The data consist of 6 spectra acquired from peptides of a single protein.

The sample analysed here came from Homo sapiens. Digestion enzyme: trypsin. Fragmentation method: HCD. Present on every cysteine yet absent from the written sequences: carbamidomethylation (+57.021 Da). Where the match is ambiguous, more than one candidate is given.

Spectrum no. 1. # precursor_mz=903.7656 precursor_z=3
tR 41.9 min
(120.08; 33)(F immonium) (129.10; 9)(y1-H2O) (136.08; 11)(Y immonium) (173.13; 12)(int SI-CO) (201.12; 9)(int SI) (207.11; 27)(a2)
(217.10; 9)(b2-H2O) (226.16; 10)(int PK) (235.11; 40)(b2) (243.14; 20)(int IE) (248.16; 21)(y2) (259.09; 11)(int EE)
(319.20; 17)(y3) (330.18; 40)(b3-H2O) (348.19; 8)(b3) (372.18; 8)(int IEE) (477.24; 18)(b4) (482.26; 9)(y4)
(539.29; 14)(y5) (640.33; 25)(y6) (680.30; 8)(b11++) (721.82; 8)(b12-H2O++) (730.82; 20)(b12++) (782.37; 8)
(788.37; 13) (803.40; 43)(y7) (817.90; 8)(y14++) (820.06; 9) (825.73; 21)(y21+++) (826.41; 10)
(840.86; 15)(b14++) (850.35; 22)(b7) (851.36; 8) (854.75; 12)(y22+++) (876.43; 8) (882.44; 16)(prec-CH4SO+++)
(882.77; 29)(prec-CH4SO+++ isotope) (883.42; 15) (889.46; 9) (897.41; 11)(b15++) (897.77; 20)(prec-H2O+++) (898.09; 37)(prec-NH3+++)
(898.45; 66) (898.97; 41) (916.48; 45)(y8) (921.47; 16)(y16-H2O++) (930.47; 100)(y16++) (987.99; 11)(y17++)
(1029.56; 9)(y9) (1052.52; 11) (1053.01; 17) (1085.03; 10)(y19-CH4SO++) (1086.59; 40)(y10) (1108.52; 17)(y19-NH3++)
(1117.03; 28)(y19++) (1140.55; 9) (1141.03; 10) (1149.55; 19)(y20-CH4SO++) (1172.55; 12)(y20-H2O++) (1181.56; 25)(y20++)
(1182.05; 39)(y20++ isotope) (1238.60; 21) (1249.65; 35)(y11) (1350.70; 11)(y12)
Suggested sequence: FSIEEEDPKM(ox)HTYGIIYTGYATK
Confidence: 99%

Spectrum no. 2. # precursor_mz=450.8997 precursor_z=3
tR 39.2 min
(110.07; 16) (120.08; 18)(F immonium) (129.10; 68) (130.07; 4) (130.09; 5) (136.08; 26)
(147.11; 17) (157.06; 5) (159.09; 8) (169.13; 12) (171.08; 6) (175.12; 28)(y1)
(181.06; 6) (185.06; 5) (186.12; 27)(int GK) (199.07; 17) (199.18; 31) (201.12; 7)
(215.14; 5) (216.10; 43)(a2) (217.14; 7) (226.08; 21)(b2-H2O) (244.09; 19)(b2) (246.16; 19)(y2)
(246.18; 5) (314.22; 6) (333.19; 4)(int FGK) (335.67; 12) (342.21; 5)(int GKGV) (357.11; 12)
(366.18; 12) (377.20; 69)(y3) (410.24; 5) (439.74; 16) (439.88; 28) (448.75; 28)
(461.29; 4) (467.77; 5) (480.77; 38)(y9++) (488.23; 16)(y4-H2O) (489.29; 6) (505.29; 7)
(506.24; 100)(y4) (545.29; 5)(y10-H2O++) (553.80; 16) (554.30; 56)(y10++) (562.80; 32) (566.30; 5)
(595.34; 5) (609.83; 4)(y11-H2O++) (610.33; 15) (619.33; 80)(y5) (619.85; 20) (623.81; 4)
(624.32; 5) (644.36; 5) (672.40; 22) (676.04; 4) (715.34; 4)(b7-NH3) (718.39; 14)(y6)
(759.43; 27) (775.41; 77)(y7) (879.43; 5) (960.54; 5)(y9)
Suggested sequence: NEFGKGVLEMAR
Confidence: 99%

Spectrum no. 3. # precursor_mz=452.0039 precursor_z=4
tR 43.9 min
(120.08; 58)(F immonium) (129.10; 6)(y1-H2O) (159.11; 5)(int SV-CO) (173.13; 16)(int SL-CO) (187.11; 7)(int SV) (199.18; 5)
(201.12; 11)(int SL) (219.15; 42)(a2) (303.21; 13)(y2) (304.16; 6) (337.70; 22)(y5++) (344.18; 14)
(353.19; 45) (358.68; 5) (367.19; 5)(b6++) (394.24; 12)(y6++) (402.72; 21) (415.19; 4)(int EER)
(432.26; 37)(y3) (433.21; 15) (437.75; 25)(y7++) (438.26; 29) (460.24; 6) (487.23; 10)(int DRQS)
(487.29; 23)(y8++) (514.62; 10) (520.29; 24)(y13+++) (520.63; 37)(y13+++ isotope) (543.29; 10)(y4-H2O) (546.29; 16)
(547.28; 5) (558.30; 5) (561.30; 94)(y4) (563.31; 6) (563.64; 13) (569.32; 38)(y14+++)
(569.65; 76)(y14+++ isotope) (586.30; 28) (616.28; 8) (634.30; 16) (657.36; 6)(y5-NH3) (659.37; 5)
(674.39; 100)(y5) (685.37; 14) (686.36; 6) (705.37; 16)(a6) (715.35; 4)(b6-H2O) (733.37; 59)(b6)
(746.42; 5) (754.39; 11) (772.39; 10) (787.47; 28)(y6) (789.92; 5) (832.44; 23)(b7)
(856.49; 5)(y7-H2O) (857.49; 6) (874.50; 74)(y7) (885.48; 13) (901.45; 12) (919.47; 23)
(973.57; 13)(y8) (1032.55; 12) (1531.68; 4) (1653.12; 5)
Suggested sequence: VFDRQSVVSLLEERK
Confidence: 99%

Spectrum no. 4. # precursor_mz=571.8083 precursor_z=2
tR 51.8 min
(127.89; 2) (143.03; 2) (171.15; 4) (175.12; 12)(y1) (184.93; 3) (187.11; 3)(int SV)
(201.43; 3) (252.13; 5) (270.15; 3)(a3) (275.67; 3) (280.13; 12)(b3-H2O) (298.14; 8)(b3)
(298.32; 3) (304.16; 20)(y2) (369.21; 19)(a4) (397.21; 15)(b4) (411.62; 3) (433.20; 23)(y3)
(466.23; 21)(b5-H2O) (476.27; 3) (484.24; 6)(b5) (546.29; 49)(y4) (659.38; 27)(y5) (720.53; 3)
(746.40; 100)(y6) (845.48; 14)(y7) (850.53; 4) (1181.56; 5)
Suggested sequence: (pyro)-QSVVSLLEER
Confidence: 99%

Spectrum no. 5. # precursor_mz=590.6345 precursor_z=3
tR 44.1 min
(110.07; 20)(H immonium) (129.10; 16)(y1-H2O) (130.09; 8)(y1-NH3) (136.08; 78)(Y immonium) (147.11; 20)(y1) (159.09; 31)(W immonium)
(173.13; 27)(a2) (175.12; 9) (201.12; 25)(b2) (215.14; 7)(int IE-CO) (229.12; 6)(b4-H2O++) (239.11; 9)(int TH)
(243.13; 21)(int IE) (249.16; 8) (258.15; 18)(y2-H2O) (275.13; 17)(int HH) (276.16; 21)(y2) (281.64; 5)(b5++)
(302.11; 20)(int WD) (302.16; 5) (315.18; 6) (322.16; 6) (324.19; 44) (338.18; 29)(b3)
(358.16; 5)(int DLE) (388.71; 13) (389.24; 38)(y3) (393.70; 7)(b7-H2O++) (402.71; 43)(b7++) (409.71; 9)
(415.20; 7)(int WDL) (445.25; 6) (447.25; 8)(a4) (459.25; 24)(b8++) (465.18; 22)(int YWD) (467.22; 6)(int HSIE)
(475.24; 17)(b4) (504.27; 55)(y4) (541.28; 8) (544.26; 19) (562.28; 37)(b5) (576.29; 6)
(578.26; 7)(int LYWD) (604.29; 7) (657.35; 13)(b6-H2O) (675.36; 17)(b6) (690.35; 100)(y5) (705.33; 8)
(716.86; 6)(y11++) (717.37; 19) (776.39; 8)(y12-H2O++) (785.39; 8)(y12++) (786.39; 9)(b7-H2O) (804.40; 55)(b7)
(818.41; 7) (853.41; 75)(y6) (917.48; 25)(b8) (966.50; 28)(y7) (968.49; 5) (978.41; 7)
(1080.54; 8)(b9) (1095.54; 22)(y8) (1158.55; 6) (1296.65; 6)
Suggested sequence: VTHHSIELYWDLEK
Confidence: 99%

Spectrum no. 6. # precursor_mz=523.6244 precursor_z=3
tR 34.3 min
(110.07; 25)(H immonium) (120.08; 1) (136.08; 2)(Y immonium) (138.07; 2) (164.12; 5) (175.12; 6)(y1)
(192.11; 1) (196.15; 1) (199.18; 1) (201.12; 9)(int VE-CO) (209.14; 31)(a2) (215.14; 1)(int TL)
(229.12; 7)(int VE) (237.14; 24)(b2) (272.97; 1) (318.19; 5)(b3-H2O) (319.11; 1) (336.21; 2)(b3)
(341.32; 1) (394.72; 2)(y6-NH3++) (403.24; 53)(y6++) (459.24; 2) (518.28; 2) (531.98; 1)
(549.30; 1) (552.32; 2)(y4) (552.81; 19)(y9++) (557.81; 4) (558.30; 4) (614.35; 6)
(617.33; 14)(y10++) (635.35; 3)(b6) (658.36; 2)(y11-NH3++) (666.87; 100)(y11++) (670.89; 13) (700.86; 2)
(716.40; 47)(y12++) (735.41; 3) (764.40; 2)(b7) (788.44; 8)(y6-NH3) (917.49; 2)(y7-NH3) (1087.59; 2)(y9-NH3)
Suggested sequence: HVVEGLEPRTLYR
Confidence: 99%

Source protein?
Fibronectin type 3 and ankyrin repeat domains protein 1 (FANK1, Q8TC84).

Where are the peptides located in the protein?
VTHHSIELYWDLEK (20-33), FSIEEEDPKMHTYGIIYTGYATK (47-69), HVVEGLEPRTLYR (70-82), NEFGKGVLEMAR (308-319), VFDRQSVVSLLEERK (320-334), QSVVSLLEER (324-333).

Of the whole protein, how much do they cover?
Of the 345 residues in the protein, the peptides cover 77, or 22%.